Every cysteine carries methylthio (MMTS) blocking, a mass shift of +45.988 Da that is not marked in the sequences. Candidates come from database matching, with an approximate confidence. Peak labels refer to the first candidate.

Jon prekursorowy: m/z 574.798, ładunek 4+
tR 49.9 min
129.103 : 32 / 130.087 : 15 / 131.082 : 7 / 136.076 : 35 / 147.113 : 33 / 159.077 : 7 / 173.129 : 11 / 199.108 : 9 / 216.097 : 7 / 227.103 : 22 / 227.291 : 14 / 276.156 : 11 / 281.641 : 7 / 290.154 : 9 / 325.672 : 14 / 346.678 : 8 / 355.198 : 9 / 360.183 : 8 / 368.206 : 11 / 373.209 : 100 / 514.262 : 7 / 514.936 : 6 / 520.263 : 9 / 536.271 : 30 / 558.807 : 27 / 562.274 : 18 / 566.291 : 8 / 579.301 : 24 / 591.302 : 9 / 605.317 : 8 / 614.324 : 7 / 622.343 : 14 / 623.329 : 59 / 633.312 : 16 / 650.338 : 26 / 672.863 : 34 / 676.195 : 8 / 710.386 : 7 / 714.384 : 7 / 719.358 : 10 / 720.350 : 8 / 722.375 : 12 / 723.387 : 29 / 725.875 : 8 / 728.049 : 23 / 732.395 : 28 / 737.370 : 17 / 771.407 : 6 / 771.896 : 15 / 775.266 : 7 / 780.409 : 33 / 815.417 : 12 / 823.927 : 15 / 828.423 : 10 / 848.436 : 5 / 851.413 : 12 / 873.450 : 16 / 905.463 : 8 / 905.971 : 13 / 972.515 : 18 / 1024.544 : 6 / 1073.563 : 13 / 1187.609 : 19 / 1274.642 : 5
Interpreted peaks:
  147.113 y1
  276.156 y2
  373.209 y3
  536.271 y4
  732.395 y6
  558.807 y9++
  623.329 y10++
  672.863 y11++
  723.387 y12++
  780.409 y13++
  823.927 y14++
  728.049 y19+++
  368.206 b3
  579.301 b5
  290.154 b5++
  650.338 b6
  325.672 b6++
  737.370 b7
  851.413 b8
  129.103 y1-H2O
  130.087 y1-NH3
  355.198 y3-H2O
  714.384 y6-H2O
  614.324 y10-H2O++
  771.407 y13-H2O++
  771.896 y13-NH3++
  815.417 y14-NH3++
  562.274 b5-NH3
  281.641 b5-NH3++
  633.312 b6-NH3
  719.358 b7-H2O
  720.350 b7-NH3
  360.183 b7-H2O++
  622.343 a6
  131.082 int(AS-CO)
  159.077 int(AS)
  199.108 int(PE-CO)
  216.097 int(NT)
  227.103 int(PE)
  514.262 int(ELRD)
  136.076 Y immonium
What it could be:
1. NPRPNASNTVELRDPVYPEK	0.99
Modifications: none
Monoisotopic mass: 2295.1608 Da
Bonds covered: 14 of 19
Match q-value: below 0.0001

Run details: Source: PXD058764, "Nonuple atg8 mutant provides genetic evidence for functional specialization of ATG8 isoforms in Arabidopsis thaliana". Sample source (organism): Arabidopsis thaliana. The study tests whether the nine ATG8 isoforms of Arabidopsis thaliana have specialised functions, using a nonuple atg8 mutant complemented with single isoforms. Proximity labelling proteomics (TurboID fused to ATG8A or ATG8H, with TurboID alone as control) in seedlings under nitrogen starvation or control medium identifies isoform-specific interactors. Conditions of this sample: strain: Col-0; material: seedlings, 7-day-old; extract: streptavidin pull-down of biotinylated proteins, on-bead trypsin digest. The sample was digested using trypsin. Fragmentation: HCD; instrument: Orbitrap Exploris 480.